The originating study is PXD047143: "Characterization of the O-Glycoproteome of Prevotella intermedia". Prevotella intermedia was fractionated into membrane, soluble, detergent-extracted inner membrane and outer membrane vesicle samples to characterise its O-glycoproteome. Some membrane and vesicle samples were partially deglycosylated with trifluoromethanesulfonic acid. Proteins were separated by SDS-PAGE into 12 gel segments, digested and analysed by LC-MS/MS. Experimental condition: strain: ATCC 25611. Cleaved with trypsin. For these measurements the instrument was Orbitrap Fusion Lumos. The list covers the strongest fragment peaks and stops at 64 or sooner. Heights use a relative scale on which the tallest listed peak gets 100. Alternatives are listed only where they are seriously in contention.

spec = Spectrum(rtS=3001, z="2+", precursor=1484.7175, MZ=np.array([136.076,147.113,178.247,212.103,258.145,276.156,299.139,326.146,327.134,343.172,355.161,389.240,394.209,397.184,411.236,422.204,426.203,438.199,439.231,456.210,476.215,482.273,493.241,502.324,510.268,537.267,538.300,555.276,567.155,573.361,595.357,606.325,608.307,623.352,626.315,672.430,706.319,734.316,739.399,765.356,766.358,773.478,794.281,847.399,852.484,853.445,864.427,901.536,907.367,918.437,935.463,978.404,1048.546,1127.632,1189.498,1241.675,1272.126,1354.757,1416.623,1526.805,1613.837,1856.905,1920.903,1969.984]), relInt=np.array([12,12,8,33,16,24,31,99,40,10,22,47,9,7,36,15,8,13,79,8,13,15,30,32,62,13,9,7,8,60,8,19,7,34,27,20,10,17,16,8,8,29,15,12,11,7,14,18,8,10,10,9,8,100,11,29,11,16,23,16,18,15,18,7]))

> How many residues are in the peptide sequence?
The peptide is 26 residues long.

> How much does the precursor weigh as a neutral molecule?
Take the m/z, subtract 1.00728, multiply what remains by 2, and you get 2967.420 Da.

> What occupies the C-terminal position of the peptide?
The residue is lysine (K).

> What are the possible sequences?
YYVPNNIAIC[+57.0215]M[+15.9949]SGDLNPEQTVAIIEK
Certainty: 90%
Alternatives: nothing close

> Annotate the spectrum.
imm. Y: 136.076
y1+: 147.113
int. PN: 212.103
y2-H2O+: 258.145
y2+: 276.156
a2+: 299.139
int. PNN: 326.146
b2+: 327.134
int. PEQ: 355.161
y3+: 389.240
b3+: 426.203
int. PNNI: 439.231
int. PEQT: 456.210
y4+: 502.324
int. PNNIA: 510.268
int. PEQTV: 555.276
y5+: 573.361
int. PNNIAI: 623.352
int. PEQTVA: 626.315
y6+: 672.430
b6-NH3+: 734.316
y7+: 773.478
b7-NH3+: 847.399
b7+: 864.427
y8+: 901.536
b8-NH3+: 918.437
b8+: 935.463
b9+: 1048.546
y10+: 1127.632
y11+: 1241.675
y23++: 1272.126
y12+: 1354.757
y14+: 1526.805
y15+: 1613.837
y17-CH4SO+: 1856.905
y17+: 1920.903
y18-CH4SO+: 1969.984

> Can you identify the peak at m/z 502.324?
m/z 502.324: y4+, the last 4 residues (IIEK), charge 1+.

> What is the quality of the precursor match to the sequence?
Taking 1484.7252 as the calculated m/z, the error equals -5.2 ppm.

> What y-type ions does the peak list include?
y1, y2, y3, y4, y5, y6, y7, y8, y10, y11, y12, y14, y15, y17 and y23.

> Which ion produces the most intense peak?
That's y10+ at m/z 1127.632, in other words the last 10 residues (PEQTVAIIEK), charge 1+.